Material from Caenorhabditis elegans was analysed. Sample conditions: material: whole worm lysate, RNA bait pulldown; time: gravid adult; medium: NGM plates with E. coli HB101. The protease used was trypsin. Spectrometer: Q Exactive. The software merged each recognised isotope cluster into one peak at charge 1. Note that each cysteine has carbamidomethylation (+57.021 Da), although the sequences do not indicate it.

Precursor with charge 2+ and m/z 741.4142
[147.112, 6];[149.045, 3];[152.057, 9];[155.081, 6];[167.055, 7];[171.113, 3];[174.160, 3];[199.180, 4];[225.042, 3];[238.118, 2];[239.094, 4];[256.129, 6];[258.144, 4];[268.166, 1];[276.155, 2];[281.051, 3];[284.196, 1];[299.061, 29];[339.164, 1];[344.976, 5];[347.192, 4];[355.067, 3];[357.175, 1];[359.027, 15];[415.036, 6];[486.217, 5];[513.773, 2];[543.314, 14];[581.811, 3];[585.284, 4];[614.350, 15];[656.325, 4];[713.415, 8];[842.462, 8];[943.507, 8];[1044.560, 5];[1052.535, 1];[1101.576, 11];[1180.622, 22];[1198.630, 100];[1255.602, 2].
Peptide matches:
* LGIPGTTEVAPVAEK | 0.99
Modified residues: none
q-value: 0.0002
Observed mass: 1480.814 Da
Order taken from the database: L1-G2, P11-V12
Matched peaks:
147.11,y(1)
155.08,internal PG
171.11,b(2)
238.12,internal PGT-H2O
256.13,internal PGT
258.14,y(2)-H2O
268.17,internal GIP
276.16,y(2)
284.20,b(3)
347.19,y(3)
357.18,internal PGTT
486.22,internal PGTTE
513.77,y(10)-H2O(2+)
543.31,y(5)
585.28,internal PGTTEV
614.35,y(6)
713.42,y(7)
842.46,y(8)
943.51,y(9)
1044.56,y(10)
1101.58,y(11)
1180.62,y(12)-H2O
1198.63,y(12)